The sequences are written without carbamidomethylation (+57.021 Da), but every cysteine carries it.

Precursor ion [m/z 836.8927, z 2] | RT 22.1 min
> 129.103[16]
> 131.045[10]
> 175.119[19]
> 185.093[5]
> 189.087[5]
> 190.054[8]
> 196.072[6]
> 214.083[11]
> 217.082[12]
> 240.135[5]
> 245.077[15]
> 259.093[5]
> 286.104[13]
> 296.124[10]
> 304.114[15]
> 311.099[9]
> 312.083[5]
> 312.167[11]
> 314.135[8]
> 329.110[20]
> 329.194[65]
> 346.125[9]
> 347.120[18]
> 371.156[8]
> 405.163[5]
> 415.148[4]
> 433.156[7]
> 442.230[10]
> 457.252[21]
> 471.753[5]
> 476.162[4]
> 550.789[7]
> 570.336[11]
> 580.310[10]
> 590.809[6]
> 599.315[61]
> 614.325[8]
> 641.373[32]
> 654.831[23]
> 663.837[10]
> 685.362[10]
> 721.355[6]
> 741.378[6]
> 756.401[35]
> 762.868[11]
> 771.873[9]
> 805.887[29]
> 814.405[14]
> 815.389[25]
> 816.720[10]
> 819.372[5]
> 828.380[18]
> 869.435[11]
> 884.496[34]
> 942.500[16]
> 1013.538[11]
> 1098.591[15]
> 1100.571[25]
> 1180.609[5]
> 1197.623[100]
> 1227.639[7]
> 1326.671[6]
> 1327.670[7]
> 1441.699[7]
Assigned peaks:
y1: 175.119
y3: 329.194
y4: 457.252
y5: 570.336
y6: 641.373
y7: 756.401
y8: 884.496
y9: 1013.538
y10: 1100.571
y10^2: 550.789
y11: 1197.623
y11^2: 599.315
y12: 1326.671
y12^2: 663.837
y13: 1441.699
y13^2: 721.355
y14^2: 771.873
b1: 131.045
b3: 347.120
b4: 476.162
y3-NH3: 312.167
y12-H2O^2: 654.831
y14-H2O^2: 762.868
b2-H2O: 214.083
b3-H2O: 329.110
precursor-NH3^2: 828.380
PS internal: 185.093
TD-CO internal: 189.087
TD internal: 217.082
DE internal: 245.077
EPS-H2O internal: 296.124
EPS internal: 314.135
TDE internal: 346.125
PSEK internal: 442.230
y12 13C: 1327.670
Proposed peptide: [Carbamyl]-STDEPSEKDALQPGR
Confidence in the match: 99%
Close rivals: nothing close
Mods: carbamylation on the N-terminus; Chemical formula: C67H109N21O29; Precursor error: +0.5 ppm; Matched intensity: 70%; Backbone bonds with an ion: 13 of 14; From protein: Fructose-1,6-bisphosphatase 1 (FBP1, P09467); Precursor neutral mass: 1671.771 Da

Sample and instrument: Sample: Homo sapiens. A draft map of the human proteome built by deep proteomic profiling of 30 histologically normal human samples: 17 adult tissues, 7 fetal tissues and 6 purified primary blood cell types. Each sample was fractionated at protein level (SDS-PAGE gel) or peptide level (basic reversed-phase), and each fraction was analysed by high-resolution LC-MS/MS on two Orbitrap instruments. The sample: clinical group: histologically normal; time: adult; material: natural killer cells; extract: basic reversed-phase peptide fractionation; method: basic reversed-phase fractionation, LTQ Orbitrap Elite; fraction: 04. Peptides were produced with trypsin as the protease. Fragmentation | HCD.